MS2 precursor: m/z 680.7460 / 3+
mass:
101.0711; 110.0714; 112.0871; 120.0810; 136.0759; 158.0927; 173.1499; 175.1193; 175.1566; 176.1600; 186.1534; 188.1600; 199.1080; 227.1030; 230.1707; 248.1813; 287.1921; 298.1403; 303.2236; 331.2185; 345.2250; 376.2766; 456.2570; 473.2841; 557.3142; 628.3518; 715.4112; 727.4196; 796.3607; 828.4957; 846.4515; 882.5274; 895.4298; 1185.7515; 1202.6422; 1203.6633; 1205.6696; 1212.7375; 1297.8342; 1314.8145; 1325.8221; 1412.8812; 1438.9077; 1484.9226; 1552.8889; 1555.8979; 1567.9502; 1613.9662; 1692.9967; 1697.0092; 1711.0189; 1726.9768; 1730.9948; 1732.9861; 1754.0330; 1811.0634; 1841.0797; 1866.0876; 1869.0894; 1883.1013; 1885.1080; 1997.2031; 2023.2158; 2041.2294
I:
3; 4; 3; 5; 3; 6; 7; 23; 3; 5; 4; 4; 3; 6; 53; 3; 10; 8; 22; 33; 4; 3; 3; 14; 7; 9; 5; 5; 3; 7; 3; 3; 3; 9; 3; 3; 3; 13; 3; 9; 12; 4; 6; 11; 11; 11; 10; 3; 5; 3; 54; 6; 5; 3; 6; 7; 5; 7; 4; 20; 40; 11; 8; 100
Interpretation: (tmt)-TPEAVQK(tmt)LLEQGLR (0.99)
Formula: C85[13C]8H160N22[15N]2O26; Calculated monoisotopic mass: 2039.2145 Da; Error: +0.8 ppm; Explained intensity: 40%; Bond coverage: 11 of 13; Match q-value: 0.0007; From protein: Fatty acid synthase (FASN, P49327); Location: 430-443; Taxon: Homo sapiens; Order taken from the database: P2-E3, G12-L13
Labelled peaks: 175.1193 y1 | 345.2250 y3 | 473.2841 y4 | 715.4112 y6 | 828.4957 y7 | 1185.7515 y8 | 1412.8812 y10 | 331.2185 b1 | 557.3142 b3 | 628.3518 b4 | 727.4196 b5 | 1212.7375 b7 | 1325.8221 b8 | 1438.9077 b9 | 1567.9502 b10 | 158.0927 y1-NH3 | 456.2570 y4-NH3 | 1692.9967 y13-NH3 | 303.2236 a1 | 1297.8342 a8 | 298.1403 int. PEA | 882.5274 int. PEAVQK(tmt) | 101.0711 Imm-Q | 112.0871 Imm-R-NH3 | 230.1707 intact tag

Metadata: The analysed material came from Homo sapiens. Sample details: strain: iPSC line with NKX2-1 GFP and SFTPC tdTomato reporters; material: iPSC-derived alveolar epithelial type 2 cells; genotype: doxycycline-inducible KRAS G12D in AAVS1; extract: whole proteome; tmt mix: doxycycline vs vehicle. Proteolysis was carried out with trypsin. The instrument was Q Exactive HF-X. Note that fragments of known charge are reported as if singly charged.